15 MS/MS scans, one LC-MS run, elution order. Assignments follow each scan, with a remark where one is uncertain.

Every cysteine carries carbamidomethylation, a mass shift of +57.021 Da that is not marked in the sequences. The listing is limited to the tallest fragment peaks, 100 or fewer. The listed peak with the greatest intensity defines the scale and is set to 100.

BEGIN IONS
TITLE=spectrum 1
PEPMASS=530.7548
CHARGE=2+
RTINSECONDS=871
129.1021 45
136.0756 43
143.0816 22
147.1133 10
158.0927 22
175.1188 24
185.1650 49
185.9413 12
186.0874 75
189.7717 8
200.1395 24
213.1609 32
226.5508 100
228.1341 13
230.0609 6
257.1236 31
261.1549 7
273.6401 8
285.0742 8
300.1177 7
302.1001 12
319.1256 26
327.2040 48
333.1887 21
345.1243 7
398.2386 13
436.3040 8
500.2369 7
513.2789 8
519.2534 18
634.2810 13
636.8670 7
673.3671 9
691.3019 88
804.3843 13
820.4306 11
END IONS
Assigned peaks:
- 143.0816: b2
- 158.0927: y1-NH3
- 175.1188: y1
- 257.1236: b3
- 302.1001: int(DAD)
- 333.1887: y3
- 519.2534: y5
- 634.2810: y6
- 691.3019: y7
- 804.3843: y8
Assignment: AANIGDADSAR
How sure: very high

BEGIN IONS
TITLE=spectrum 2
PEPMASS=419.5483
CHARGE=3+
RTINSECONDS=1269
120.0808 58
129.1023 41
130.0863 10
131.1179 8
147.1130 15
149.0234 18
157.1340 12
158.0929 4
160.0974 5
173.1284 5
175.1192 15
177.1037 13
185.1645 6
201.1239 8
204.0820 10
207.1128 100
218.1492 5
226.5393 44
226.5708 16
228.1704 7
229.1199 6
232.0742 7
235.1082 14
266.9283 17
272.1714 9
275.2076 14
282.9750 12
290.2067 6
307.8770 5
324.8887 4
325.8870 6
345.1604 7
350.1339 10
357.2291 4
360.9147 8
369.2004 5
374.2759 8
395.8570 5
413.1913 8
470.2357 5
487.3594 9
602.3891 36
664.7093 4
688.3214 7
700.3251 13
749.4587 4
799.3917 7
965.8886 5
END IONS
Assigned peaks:
- 129.1023: y1-H2O
- 130.0863: y1-NH3
- 147.1130: y1
- 201.1239: y2-NH3
- 218.1492: y2
- 345.1604: b3
- 470.2357: y4
- 700.3251: y6
- 799.3917: y7
Assignment: LCAIVTEHDAK
How sure: high

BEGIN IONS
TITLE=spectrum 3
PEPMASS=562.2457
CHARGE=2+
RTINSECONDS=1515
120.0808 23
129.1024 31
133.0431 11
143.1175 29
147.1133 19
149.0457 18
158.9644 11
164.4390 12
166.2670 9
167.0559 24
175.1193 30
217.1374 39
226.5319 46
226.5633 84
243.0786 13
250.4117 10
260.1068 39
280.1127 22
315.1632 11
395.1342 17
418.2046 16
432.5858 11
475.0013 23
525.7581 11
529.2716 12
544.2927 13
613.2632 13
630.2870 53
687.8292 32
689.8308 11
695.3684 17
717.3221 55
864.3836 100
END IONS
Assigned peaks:
- 120.0808: imm F
- 133.0431: imm C(cam)
- 175.1193: y1
- 260.1068: b2
- 418.2046: y3
- 613.2632: y5-NH3
- 630.2870: y5
- 717.3221: y6
- 864.3836: y7
Assignment: VCFSPDNER
How sure: very high

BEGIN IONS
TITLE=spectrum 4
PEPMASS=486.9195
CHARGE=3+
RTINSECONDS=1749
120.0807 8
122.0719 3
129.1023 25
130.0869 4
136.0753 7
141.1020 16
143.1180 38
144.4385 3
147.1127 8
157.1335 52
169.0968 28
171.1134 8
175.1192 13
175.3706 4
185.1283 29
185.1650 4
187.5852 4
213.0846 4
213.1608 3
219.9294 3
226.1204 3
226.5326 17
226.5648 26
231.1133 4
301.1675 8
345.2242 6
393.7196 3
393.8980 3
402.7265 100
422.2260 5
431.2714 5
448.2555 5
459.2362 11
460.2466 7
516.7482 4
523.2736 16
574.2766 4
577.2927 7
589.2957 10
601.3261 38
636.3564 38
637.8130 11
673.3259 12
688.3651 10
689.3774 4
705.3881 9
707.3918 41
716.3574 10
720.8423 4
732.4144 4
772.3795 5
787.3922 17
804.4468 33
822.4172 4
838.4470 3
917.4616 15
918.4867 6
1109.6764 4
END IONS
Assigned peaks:
- 157.1335: a2
- 175.1192: y1
- 185.1283: b2
- 448.2555: y4
- 459.2362: y8²⁺
- 516.7482: y9²⁺
- 577.2927: y5
- 637.8130: y11²⁺
- 673.3259: y12²⁺
- 688.3651: y6-NH3
- 705.3881: y6
- 917.4616: y8
Assignment: LALEDPDKESVSR
How sure: very high
Further peaks fit a co-eluting peptide: GIPAITTSSK [z=2] - y1 147.1127, b2 171.1134, y4 422.2260, y5 523.2736, y6 636.3564, y7 707.3918, y8 804.4468

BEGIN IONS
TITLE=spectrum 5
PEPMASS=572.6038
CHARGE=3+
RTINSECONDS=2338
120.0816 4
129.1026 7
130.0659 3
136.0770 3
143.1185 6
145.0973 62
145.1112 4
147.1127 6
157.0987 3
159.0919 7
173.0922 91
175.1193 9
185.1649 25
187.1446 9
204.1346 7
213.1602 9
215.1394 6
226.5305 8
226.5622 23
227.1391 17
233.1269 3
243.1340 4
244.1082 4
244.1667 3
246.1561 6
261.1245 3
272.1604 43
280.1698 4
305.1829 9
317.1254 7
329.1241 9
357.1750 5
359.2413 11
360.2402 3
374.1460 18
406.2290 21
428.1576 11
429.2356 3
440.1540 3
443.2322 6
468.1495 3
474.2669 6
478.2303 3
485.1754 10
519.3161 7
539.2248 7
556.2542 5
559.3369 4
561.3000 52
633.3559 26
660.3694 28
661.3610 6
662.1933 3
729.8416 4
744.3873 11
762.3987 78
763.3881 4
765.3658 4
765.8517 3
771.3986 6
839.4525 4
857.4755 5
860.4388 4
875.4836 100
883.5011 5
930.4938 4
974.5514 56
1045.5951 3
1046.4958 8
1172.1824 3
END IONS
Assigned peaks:
- 159.0919: imm W
- 175.1193: y1
- 280.1698: y4²⁺
- 443.2322: y7²⁺
- 559.3369: y4
- 729.8416: y12²⁺
- 765.3658: y13²⁺
Assignment: WATEEVDNPDLRDR
How sure: high

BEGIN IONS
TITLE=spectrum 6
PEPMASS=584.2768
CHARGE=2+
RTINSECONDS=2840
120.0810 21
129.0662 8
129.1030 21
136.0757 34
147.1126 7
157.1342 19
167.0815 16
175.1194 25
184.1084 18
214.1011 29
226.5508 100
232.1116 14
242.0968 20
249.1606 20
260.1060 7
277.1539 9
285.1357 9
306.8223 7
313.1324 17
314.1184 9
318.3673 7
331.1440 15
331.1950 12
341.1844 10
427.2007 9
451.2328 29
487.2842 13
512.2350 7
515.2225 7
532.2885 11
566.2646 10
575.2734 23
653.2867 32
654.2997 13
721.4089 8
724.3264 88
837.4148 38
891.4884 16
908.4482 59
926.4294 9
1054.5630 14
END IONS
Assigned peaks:
- 120.0810: imm F
- 175.1194: y1
- 232.1116: a2
- 242.0968: b2-H2O
- 260.1060: b2
- 313.1324: b3-H2O
- 314.1184: b3-NH3
- 331.1440: b3
- 427.2007: b4-NH3
- 451.2328: y3
- 566.2646: y4
- 575.2734: p-H2O²⁺
- 653.2867: y5
- 724.3264: y6
- 837.4148: y7
- 908.4482: y8
Assignment: QMAIASDFER
How sure: very high

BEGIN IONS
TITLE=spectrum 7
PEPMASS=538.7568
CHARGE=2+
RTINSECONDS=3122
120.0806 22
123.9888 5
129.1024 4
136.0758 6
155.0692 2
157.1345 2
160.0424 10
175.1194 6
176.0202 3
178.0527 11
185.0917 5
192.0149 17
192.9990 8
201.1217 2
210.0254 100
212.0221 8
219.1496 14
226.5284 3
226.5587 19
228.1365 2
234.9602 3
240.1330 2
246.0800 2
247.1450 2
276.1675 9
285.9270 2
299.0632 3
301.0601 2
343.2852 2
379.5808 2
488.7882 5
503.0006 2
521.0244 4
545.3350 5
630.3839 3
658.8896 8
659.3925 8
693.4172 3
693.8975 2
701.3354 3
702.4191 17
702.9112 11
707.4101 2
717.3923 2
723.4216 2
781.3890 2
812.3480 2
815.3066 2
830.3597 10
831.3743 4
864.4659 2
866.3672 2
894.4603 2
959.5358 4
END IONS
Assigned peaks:
- 120.0806: imm F
- 136.0758: imm Y
- 175.1194: y1
- 219.1496: a2
- 247.1450: b2
- 276.1675: y2
Assignment: FVEFYDTR
How sure: very high

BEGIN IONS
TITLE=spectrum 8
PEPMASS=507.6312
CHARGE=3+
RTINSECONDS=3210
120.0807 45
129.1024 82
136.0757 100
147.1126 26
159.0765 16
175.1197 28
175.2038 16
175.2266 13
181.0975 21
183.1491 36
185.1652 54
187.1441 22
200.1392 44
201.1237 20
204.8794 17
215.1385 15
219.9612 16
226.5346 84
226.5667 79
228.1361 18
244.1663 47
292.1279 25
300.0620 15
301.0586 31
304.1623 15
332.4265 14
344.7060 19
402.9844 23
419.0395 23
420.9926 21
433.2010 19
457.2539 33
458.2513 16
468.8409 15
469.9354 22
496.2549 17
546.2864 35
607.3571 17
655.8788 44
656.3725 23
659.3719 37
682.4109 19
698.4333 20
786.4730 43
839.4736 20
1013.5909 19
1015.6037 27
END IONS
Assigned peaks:
- 175.1197: y1
- 183.1491: a2
- 457.2539: y4
- 469.9354: y13³⁺
- 607.3571: y11²⁺
- 655.8788: y12²⁺
- 698.4333: y6
Assignment: LPPSLSEVLKPGQR
How sure: high

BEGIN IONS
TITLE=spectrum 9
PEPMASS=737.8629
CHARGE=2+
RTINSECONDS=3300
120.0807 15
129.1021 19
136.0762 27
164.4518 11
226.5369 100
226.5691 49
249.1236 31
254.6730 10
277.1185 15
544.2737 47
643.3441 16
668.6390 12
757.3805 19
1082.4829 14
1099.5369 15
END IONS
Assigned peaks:
- 120.0807: imm F
- 129.1021: y1-H2O
- 249.1236: a2
- 277.1185: b2
- 544.2737: y6
- 643.3441: y7
- 757.3805: y8
- 1099.5369: y11
Assignment: EFVDNLNVGPDGAK
How sure: high

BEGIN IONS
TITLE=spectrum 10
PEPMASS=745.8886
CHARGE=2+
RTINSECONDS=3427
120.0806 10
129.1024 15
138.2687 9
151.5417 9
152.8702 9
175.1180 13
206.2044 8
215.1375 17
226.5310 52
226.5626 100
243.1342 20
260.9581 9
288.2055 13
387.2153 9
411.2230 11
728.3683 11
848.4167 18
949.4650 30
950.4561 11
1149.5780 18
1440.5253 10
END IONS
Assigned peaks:
- 175.1180: y1
- 215.1375: a2
- 243.1342: b2
- 288.2055: y2
- 411.2230: b4-H2O
- 848.4167: y8
- 949.4650: y9
- 1149.5780: y11
Assignment: EIVSLTGETSADLR
How sure: high

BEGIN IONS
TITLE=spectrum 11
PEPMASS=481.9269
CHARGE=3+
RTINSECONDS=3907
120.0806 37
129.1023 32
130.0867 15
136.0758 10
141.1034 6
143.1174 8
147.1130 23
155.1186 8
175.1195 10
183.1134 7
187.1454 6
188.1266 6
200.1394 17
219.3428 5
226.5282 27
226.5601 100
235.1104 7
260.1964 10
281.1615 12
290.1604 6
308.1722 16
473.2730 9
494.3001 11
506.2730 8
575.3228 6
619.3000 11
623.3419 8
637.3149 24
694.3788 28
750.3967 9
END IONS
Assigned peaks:
- 120.0806: imm F
- 129.1023: y1-H2O
- 130.0867: y1-NH3
- 143.1174: a2
- 147.1130: y1
- 235.1104: int(SF)
- 260.1964: y2
- 290.1604: b3-H2O
- 308.1722: b3
- 494.3001: y4
- 506.2730: b5
- 619.3000: b6-H2O
- 623.3419: y5
- 637.3149: b6
- 694.3788: y6
- 750.3967: b7
Assignment: GIHPTMIAESFLK
How sure: very high

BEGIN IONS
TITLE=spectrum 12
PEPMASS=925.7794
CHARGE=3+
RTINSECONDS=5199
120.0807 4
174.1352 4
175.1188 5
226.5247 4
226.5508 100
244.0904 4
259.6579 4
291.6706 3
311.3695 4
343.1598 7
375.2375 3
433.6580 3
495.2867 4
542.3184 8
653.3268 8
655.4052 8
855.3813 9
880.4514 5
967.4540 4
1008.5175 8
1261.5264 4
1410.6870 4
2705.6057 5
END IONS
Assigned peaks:
- 120.0807: imm F
- 175.1188: y1
- 375.2375: y3
- 495.2867: b5-NH3
- 653.3268: y5
- 880.4514: y7
- 1008.5175: y8
Assignment: NLKGVNDGSDFSQEYLQNIYDSIR
How sure: low

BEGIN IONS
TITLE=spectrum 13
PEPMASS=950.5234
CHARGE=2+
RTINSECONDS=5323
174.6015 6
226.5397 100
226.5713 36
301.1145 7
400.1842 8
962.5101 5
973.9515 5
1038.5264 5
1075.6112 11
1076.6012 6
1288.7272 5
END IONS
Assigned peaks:
- 301.1145: b3
- 400.1842: b4
- 962.5101: y10
- 1075.6112: y11
- 1288.7272: y13
Assignment: GNEVIVNVITGSVELSAAK
How sure: high

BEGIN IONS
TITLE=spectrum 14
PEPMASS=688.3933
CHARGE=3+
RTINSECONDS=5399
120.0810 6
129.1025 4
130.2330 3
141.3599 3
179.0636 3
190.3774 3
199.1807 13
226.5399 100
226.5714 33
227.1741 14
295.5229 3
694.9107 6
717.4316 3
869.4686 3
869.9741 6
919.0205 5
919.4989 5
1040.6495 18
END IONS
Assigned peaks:
- 120.0810: imm F
- 199.1807: a2
- 227.1741: b2
- 694.9107: y13²⁺
- 717.4316: y7
- 869.4686: y16²⁺
- 869.9741: y16²⁺ 13C
- 1040.6495: y10
Assignment: LLVSFDPNHPLLVAVSSVR
How sure: high

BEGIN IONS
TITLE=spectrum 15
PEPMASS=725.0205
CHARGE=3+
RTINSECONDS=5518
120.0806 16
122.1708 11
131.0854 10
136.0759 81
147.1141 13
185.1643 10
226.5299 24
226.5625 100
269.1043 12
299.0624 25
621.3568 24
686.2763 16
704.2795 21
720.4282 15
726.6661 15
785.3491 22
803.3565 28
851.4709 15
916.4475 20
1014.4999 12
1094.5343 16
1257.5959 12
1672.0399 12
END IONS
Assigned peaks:
- 120.0806: imm F
- 136.0759: imm Y
- 147.1141: y1
- 269.1043: b2
- 621.3568: y5
- 686.2763: b6-H2O
- 704.2795: b6
- 720.4282: y6
- 785.3491: b7-H2O
- 803.3565: b7
- 851.4709: y7
- 916.4475: b8
- 1094.5343: y9
- 1257.5959: y10
Assignment: MHNAYSVIYNEMVFDVLK
How sure: very high

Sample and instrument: Sample from Fomitopsis pinicola. Enzyme: trypsin. Instrument = Orbitrap Exploris 480.